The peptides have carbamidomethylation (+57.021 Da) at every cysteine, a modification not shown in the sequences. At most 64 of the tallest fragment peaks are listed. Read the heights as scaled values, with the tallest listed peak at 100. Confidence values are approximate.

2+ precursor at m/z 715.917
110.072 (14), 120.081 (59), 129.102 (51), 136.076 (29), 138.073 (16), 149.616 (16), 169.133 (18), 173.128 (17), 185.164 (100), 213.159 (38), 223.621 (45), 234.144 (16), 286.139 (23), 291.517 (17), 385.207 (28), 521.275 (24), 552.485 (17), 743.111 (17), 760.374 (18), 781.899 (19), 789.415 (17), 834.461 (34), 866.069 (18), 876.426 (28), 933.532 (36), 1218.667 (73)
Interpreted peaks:
* 521.275 = y4
* 834.461 = y7
* 933.532 = y8
* 1218.667 = y11
* 213.159 = b2
* 385.207 = b4
* 129.102 = y1-H2O
* 185.164 = a2
* 286.139 = internal IGD
Best candidate: VIGDLVTVLTLCK, probability 90%
Modifications: only the fixed ones; Chemical formula: C64H115N15O19S; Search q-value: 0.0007

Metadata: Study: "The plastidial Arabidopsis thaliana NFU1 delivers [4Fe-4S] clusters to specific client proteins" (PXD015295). The sample was taken from Arabidopsis thaliana. Experimental condition: material: seedlings; time: 14 days; extract: anti-GFP co-immunoprecipitate. Digest: trypsin. The mass spectrometer used for acquisition was Q Exactive. Charge deconvolution was applied to those fragments whose charge was readable.